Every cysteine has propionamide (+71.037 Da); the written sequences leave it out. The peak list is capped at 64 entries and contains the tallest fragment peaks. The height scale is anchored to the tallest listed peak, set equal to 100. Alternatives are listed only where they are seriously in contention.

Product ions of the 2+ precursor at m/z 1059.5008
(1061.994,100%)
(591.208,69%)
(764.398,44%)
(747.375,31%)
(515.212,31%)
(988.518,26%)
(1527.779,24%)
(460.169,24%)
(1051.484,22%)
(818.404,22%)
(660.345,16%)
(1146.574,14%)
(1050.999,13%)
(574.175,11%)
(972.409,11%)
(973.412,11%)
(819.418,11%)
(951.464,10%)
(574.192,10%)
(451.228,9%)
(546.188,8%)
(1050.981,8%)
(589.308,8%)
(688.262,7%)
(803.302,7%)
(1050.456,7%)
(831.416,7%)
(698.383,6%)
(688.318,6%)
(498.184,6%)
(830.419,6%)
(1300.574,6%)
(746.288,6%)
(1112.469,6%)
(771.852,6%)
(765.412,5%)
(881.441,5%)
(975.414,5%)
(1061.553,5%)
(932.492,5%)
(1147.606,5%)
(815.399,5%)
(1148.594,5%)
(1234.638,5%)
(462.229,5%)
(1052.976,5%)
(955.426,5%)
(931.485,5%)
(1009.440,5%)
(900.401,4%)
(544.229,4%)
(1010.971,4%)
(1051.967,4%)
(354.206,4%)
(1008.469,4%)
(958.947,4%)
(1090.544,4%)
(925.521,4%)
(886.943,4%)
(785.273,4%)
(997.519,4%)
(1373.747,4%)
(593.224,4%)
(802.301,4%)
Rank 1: SEENMPGGGLSAGLASANSNVR
Confidence: 99%
Mods: none
Elemental formula: C84H140N28O34S
Calculated monoisotopic mass: 2116.9807 Da
Explained intensity: 50%
Backbone bonds with an ion: 13 of 21
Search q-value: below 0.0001
Protein: Ral GTPase-activating protein subunit alpha-1 (RALGAPA1, Q6GYQ0)
Taxon: Homo sapiens
Precursor neutral mass: 2116.987 Da
Residues whose order the peaks leave open: S1-E2, G9-L10, S11-A12, N18-R22
Ion assignments:
(1061.994,100%) ?
(591.208,69%) b5
(764.398,44%) y17^2+
(747.375,31%) y7
(515.212,31%) ?
(988.518,26%) y10
(1527.779,24%) y17
(460.169,24%) b4
(1051.484,22%) ?
(818.404,22%) y8
(660.345,16%) y6
(1146.574,14%) y12
(1050.999,13%) ?
(574.175,11%) b5-NH3
(972.409,11%) b10
(973.412,11%) b10 iso1
(819.418,11%) ?
(951.464,10%) y20^2+
(574.192,10%) ?
(451.228,9%) ?
(546.188,8%) ?
(1050.981,8%) precursor-NH3^2+
(589.308,8%) y5
(688.262,7%) b6
(803.302,7%) ?
(1050.456,7%) ?
(831.416,7%) ?
(698.383,6%) ?
(688.318,6%) ?
(498.184,6%) ?
(830.419,6%) ?
(1300.574,6%) b14
(746.288,6%) ?
(1112.469,6%) b12-H2O
(771.852,6%) ?
(765.412,5%) ?
(881.441,5%) ?
(975.414,5%) ?
(1061.553,5%) ?
(932.492,5%) y9 iso1
(1147.606,5%) ?
(815.399,5%) ?
(1148.594,5%) ?
(1234.638,5%) ?
(462.229,5%) ?
(1052.976,5%) ?
(955.426,5%) ?
(931.485,5%) y9
(1009.440,5%) ?
(900.401,4%) ?
(544.229,4%) ?
(1010.971,4%) ?
(1051.967,4%) ?
(354.206,4%) ?
(1008.469,4%) ?
(958.947,4%) ?
(1090.544,4%) ?
(925.521,4%) ?
(886.943,4%) y19^2+
(785.273,4%) b8-NH3
(997.519,4%) ?
(1373.747,4%) ?
(593.224,4%) ?
(802.301,4%) b8

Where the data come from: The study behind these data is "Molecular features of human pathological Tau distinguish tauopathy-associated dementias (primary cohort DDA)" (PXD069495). The origin of the sample is Homo sapiens. Recorded for this sample: material: cerebral cortex; clinical group: Alzheimer disease; extract: sarkosyl-insoluble fraction. Cleaved with trypsin. Acquired on timsTOF Pro.